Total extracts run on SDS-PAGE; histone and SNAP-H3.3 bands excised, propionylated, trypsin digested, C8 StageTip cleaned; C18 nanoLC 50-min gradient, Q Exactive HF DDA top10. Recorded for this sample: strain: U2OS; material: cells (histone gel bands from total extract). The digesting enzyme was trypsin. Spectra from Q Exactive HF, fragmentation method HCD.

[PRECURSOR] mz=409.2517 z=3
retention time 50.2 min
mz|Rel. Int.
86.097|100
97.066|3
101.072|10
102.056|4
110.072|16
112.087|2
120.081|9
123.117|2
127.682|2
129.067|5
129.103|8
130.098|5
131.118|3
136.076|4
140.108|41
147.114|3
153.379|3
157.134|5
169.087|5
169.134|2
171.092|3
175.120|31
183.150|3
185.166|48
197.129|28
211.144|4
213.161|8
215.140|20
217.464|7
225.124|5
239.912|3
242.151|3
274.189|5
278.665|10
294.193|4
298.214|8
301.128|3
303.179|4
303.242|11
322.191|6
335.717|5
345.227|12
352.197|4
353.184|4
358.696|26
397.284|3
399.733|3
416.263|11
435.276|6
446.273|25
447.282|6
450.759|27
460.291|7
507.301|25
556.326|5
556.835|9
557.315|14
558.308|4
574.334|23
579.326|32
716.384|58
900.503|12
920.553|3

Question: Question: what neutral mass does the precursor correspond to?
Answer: Mass (neutral) 1224.733 Da, computed as (m/z − 1.00728) × 3.

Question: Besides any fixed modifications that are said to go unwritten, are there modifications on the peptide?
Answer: Reportable modification: yes; propionylation on K4.

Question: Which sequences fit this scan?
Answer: LVLK(+56.03)HYLQR 90%

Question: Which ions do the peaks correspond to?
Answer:
Imm-L/I 86.097
Imm-Q 101.072
Imm-H 110.072
Imm-R-NH3 112.087
Imm-Y 136.076
y1 175.120
a2 185.166
b2 213.161
int LQ 242.151
int K(+56.03)H-CO 294.193
int LK(+56.03) 298.214
int HY 301.128
y2 303.179
int K(+56.03)H 322.191
y5^2+ 358.696
int VLK(+56.03) 397.284
y3 416.263
int LK(+56.03)H 435.276
y6^2+ 450.759
y7^2+ 507.301
y8^2+ 556.835
y4 579.326
y5 716.384
y6 900.503

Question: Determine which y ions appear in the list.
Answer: y1, y2, y3, y4, y5, y6, y7 and y8.